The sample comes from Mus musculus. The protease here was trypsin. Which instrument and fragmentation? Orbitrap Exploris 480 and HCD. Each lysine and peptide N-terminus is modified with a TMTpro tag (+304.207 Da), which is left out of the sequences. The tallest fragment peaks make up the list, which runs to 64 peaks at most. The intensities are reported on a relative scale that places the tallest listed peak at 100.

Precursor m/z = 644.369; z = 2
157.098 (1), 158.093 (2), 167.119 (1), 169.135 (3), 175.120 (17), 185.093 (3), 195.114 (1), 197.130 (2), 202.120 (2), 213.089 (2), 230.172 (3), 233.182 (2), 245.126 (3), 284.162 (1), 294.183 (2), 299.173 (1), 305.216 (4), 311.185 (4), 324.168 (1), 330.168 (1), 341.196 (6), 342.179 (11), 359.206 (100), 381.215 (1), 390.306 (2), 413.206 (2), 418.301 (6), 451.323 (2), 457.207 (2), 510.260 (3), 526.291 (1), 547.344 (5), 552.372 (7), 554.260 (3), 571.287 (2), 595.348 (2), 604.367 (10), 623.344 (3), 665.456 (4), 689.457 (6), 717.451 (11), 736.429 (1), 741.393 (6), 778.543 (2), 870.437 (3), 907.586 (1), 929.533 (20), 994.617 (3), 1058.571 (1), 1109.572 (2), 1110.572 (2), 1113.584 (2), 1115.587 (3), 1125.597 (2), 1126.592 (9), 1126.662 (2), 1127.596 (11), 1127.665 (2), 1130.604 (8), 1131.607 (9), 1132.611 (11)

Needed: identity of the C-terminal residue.
It is arginine (R).

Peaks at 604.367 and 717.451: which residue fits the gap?
Here the gap is 113.084, a match for leucine or isoleucine (L/I) with its residue mass of 113.084.

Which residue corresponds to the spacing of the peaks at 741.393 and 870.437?
The gap equals 129.044 and corresponds to glutamate (E), which has a residue mass of 129.043.

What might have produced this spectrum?
LEGLPDPSR
Posterior probability: 0.99

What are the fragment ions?
157.10 -> internal-PS-CO, 158.09 -> y1-NH3, 175.12 -> y1, 185.09 -> internal-PS, 213.09 -> internal-PD, 245.13 -> y2-NH3, 305.22 -> cleaved tag, 341.20 -> y3-H2O, 342.18 -> y3-NH3, 359.21 -> y3, 390.31 -> a1, 418.30 -> b1, 457.21 -> y4-NH3, 547.34 -> b2, 554.26 -> y5-NH3, 571.29 -> y5, 604.37 -> b3, 689.46 -> a4, 717.45 -> b4, 741.39 -> y7, 870.44 -> y8, 929.53 -> b6

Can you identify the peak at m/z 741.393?
m/z 741.393, ion y7, the last 7 residues (GLPDPSR), charge 1+.